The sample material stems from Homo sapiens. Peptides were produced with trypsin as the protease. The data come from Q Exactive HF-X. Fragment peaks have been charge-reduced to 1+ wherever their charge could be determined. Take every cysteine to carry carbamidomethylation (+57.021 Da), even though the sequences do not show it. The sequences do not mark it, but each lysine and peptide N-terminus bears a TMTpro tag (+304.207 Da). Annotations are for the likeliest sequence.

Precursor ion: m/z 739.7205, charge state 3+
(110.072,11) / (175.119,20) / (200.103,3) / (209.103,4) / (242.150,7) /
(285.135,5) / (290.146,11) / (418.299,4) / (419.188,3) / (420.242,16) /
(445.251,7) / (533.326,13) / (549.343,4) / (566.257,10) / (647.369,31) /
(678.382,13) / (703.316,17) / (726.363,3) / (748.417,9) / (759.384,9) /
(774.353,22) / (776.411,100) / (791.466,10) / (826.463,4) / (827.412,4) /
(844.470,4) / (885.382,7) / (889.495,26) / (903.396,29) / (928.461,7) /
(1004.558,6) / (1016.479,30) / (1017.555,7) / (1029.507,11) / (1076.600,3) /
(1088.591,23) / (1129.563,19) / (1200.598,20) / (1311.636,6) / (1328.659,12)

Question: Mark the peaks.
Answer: 175.119 = y1 +R, 290.146 = y2 +N[Deamidated], 419.188 = y3 +E, 566.257 = y4 +F, 703.316 = y5 +H, 774.353 = y6 +A, 903.396 = y7 +E, 1016.479 = y8 +I, 1129.563 = y9 +L, 1200.598 = y10 +A, 1328.659 = y11 +Q, 420.242 = b1 +D, 533.326 = b2 +L, 647.369 = b3 +N, 776.411 = b4 +E, 889.495 = b5 +L, 1017.555 = b6 +Q, 1088.591 = b7 +A, 885.382 = y7-18, 1311.636 = y11-17, 759.384 = b4-17, 748.417 = a4, 200.103 = int(QA), 209.103 = int(AH), 242.150 = int(LQ), 285.135 = int(HF), 110.072 = immonium H

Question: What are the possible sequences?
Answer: DLNELQALIEAHFEN[Deamidated]R (99%)

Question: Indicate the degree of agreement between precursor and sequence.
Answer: Calculated m/z: 739.7205; error: -0.1 ppm.

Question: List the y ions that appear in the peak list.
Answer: y1, y2, y3, y4, y5, y6, y7, y8, y9, y10 and y11.

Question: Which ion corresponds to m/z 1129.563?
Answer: The peak at m/z 1129.563 belongs to y9, i.e. the last 9 residues (LIEAHFENR), charge 1+.